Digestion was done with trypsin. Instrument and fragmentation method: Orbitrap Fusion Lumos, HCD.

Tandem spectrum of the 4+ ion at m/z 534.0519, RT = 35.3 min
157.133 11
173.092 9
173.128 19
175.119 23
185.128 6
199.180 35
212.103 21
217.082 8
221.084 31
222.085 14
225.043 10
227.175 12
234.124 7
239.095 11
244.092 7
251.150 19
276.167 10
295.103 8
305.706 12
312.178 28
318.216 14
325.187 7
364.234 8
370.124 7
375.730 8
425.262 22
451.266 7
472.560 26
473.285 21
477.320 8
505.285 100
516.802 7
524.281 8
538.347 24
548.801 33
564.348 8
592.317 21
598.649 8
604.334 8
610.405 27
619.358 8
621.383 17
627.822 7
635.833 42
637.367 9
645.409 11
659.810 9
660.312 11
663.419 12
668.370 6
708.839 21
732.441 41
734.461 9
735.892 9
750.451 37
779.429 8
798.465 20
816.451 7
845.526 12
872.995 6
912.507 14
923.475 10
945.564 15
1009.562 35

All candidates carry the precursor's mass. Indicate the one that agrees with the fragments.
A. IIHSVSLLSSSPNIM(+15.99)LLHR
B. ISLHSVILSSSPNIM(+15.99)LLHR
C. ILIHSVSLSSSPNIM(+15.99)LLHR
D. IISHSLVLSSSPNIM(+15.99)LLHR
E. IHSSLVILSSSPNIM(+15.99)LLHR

C fits best.

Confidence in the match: almost certain, 99%
Marked peaks: 505.285 y8++, 635.833 y11++, 732.441 b7-H2O+, 750.451 b7+, 1009.562 y8+, 199.180 a2+, 548.801 y9++, 312.178 y2+, 538.347 y4+, 175.119 y1+, 425.262 y3+, 212.103 int PN, 592.317 y10++, 473.285 y8-CH4SO++, 798.465 y6+, 251.150 int IH, 621.383 y5-CH4SO+, 945.564 y8-CH4SO+, 912.507 y7+, 663.419 b6+, 227.175 b2+, 845.526 b8-H2O+, 645.409 b6-H2O+, 735.892 y13++, 477.320 b4+, 364.234 int LIH, 564.348 b5+, 598.649 y16+++, 375.730 b7++, 325.187 int PNI, 451.266 int LIHS, 516.802 y9-CH4SO++, 668.370 b13++